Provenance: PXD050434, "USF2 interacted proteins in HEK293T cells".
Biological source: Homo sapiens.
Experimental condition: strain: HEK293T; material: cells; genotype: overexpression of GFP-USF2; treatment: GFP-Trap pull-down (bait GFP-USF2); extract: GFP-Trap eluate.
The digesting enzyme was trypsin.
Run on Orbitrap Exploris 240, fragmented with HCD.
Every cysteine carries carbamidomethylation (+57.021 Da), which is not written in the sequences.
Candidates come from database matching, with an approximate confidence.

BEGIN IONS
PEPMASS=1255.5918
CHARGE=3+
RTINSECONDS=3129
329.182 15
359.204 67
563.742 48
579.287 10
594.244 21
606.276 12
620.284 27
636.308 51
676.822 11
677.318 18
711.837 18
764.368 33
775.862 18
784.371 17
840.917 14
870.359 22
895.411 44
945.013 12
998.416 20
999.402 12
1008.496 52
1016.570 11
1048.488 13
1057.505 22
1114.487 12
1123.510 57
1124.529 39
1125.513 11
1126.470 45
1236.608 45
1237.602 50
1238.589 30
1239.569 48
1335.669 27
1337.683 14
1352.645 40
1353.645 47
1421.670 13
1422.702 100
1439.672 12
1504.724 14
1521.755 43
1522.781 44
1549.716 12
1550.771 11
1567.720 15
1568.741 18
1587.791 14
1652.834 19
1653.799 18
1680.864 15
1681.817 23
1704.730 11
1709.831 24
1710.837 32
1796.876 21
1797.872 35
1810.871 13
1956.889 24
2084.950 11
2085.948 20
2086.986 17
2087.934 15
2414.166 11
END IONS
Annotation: internal LSQ = 329.182, y3 = 359.204, b10++ = 563.742, y5 = 579.287, b5 = 594.244, b11++ = 620.284, y6 = 636.308, b12++ = 676.822, b12++ isotope = 677.318, b13-NH3++ = 711.837, y7 = 764.368, b14-NH3++ = 775.862, b14++ = 784.371, b15++ = 840.917, b7 = 870.359, y8 = 895.411, b9 = 998.416, y9 = 1008.496, b19-NH3++ = 1048.488, y10 = 1123.510, b10 = 1126.470, y11 = 1236.608, y11 isotope = 1237.602, b11 = 1239.569, y12 = 1335.669, b12 = 1352.645, b12 isotope = 1353.645, b13-H2O = 1421.670, y13 = 1422.702, b13 = 1439.672, y14-NH3 = 1504.724, y14 = 1521.755, b14-H2O = 1549.716, b14 = 1567.720, y15 = 1652.834, y16 = 1709.831, y16 isotope = 1710.837, y17 = 1796.876, y17 isotope = 1797.872, y18 = 1956.889, y19 = 2084.950, y19 isotope = 2085.948
Peptide: MTSHHFEGAQILSQLQCSGMVSVLDLMQGGYPSR
How sure: firm, 99%
Mods: only the fixed ones
Theoretical neutral mass: 3763.7579 Da
Error: -1.1 ppm
Intensity explained: 77%
Backbone bonds with an ion: 24 of 33
Species: Homo sapiens
Precursor neutral mass: 3763.754 Da